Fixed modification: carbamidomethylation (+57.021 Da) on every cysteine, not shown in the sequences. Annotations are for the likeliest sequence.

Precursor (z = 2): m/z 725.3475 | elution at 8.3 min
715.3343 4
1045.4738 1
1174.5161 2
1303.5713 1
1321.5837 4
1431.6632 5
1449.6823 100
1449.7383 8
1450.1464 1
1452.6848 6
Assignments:
mz,ion
715.33,y7
1045.47,y10
1174.52,y11
1321.58,y12
1303.57,b12
1449.68,prec
Shortlist: {"KFECAVEHSAGSK": "90%"}
Molecular formula: C61H96N18O21S
Cleavages seen: 5 of 12
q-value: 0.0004
Observed mass: 1448.680 Da
Order taken from the database: C4-V6, E7-S12

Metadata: The sample: organism: Oncorhynchus mykiss. For digestion, trypsin was used. Spectra from timsTOF Pro.